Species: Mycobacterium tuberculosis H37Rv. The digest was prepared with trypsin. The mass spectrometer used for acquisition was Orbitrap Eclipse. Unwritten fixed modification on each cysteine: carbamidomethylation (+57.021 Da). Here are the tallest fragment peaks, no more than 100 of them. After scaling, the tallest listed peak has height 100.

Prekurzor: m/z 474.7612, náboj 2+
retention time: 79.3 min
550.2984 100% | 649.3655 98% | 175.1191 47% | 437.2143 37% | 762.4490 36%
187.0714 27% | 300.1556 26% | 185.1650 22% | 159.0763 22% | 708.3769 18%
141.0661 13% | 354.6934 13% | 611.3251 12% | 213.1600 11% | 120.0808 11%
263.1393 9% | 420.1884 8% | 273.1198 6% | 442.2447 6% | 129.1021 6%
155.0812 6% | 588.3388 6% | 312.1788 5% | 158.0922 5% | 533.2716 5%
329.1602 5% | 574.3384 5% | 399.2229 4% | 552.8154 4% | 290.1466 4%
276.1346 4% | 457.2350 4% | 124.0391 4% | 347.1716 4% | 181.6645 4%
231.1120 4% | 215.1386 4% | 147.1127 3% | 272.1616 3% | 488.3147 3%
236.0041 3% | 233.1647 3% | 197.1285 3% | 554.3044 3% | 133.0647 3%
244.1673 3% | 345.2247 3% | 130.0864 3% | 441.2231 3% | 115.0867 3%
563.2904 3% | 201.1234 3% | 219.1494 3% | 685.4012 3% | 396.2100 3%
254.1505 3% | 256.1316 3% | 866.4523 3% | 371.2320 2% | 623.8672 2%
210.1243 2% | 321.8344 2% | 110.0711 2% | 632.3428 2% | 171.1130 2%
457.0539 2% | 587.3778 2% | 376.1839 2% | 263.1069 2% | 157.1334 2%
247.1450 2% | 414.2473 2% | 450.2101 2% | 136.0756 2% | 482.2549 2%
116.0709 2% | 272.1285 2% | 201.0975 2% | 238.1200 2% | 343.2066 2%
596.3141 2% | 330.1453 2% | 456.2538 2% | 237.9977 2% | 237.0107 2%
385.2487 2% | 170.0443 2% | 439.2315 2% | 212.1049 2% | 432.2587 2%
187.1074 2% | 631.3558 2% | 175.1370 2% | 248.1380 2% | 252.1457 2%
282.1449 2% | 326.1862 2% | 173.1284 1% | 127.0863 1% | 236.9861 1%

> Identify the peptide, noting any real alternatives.
1) GEIVLFDR, probability 0.99

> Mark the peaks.
Imm-F at 120.0808, y1-NH3 at 158.0922, a2 at 159.0763, y1 at 175.1191, internal-IV-CO at 185.1650, b2 at 187.0714, internal-IV at 213.1600, a3 at 272.1616, y2-NH3 at 273.1198, b3-H2O at 282.1449, y2 at 290.1466, b3 at 300.1556, a4 at 371.2320, internal-LFD at 376.1839, b4 at 399.2229, y3-NH3 at 420.1884, y3 at 437.2143, y4-NH3 at 533.2716, y4 at 550.2984, y5-H2O at 631.3558, y5-NH3 at 632.3428, y5 at 649.3655, y6 at 762.4490
Probably mixed in: QFAIPGTPGLEHR [z=3] - b2 at 276.1346, y2 at 312.1788, b3 at 347.1716, y3 at 441.2231, y4 at 554.3044, y5 at 611.3251, y6 at 708.3769, y8 at 866.4523